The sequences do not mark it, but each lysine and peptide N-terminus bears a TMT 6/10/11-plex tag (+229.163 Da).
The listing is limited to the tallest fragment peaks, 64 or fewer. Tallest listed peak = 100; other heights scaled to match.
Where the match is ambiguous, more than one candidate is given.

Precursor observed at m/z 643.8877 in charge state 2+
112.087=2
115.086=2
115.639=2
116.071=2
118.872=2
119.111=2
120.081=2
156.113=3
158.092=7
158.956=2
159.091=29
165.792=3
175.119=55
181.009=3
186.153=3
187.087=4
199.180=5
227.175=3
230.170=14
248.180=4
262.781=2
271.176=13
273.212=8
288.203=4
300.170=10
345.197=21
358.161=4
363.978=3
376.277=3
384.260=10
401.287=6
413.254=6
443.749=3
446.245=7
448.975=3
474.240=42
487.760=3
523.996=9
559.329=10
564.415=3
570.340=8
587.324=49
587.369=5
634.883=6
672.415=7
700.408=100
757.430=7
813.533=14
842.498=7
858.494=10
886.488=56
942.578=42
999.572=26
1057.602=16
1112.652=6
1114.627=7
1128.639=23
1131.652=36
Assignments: 112.09 immonium R-17 | 158.09 y1-17 | 159.09 immonium W | 175.12 y1 | 199.18 int. II-28 | 227.18 int. II | 230.17 intact tag | 271.18 y2-17 | 288.20 y2 | 300.17 int. IW | 345.20 b1 | 384.26 y3-17 | 401.29 y3 | 413.25 int. IIW | 446.25 a2 | 474.24 b2 | 559.33 a3 | 570.34 y4-17 | 587.32 b3 | 587.37 y4 | 634.88 precursor-18^2 | 672.42 a4 | 700.41 b4 | 813.53 y6 | 858.49 a5 | 886.49 b5 | 942.58 y7 | 999.57 b6 | 1112.65 b7
Best hit: DEIIWLLR
Chance of being right: 0.99
PTMs: only the fixed ones
Molecular formula: C58[13C]4H100N13[15N]O15
Calculated monoisotopic mass: 1285.7597 Da
Precursor error: +0.9 ppm
Bonds covered: 7 of 7
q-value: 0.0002

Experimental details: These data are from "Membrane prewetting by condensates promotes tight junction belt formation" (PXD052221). Derived from Canis lupus familiaris. The sample: strain: MDCK-II. Proteolysis: trypsin. Mass spectrometer: Orbitrap Fusion Lumos.